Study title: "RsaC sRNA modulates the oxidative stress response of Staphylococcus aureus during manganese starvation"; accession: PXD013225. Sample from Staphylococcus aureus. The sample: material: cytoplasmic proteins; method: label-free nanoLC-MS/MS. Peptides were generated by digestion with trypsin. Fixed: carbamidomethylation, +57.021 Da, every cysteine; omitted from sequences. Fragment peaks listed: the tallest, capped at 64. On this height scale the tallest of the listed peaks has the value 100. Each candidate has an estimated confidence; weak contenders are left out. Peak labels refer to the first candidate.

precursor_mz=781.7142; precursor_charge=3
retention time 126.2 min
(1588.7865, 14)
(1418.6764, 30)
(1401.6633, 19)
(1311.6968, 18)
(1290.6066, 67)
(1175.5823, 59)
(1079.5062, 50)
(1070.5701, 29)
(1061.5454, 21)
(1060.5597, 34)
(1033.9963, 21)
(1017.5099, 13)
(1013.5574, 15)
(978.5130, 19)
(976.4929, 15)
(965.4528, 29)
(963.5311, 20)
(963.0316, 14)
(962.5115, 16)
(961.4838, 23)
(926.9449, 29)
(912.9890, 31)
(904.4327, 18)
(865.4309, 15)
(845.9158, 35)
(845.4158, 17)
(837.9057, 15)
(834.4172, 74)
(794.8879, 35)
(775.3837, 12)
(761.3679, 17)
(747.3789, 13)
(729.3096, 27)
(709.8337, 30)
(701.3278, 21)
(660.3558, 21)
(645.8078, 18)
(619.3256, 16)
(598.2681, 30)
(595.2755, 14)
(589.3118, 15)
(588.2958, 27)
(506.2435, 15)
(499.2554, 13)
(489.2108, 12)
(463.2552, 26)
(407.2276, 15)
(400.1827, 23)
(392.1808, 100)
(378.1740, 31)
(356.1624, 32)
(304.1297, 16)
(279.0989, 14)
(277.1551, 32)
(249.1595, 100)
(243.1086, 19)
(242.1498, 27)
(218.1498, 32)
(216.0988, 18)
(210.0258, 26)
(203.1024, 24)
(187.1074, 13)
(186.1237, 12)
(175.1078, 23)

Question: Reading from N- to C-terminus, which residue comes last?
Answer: The residue is arginine (R).

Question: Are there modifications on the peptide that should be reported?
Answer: Yes - deamidation on N10.

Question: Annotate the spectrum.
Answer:
| m/z | ion |
|---|---|
| 660.3558 | y5 |
| 775.3837 | y6 +D |
| 904.4327 | y7 +E |
| 1017.5099 | y8 +L |
| 1175.5823 | y10 +GT |
| 588.2958 | y10 2+ |
| 1290.6066 | y11 +N(deam) |
| 645.8078 | y11 2+ |
| 1418.6764 | y12 +Q |
| 709.8337 | y12 2+ |
| 1588.7865 | y14 +GI |
| 794.8879 | y14 2+ |
| 845.4158 | y15 2+ +T |
| 926.9449 | y16 2+ +Y |
| 976.4929 | y17 2+ +V |
| 1033.9963 | y18 2+ +D |
| 277.1551 | b2 +LY |
| 392.1808 | b3 +D |
| 1401.6633 | y12-NH3 |
| 701.3278 | y12-NH3 2+ |
| 249.1595 | a2 |
| 242.1498 | int IQ |
| 279.0989 | int YD |

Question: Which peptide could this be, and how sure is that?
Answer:
  LYDVYTGIQN(deam)GTLEDKNGWR | very high, 99%

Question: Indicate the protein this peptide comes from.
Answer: Probable branched-chain-amino-acid aminotransferase (ilvE, P63512), residues 333 to 352.

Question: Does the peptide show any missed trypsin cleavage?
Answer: It contains 1, located after K16.

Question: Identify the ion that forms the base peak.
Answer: At m/z 249.1595 the ion is a2, which denotes the first 2 residues (LY), charge 1+, minus CO.

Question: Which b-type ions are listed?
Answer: b2 and b3.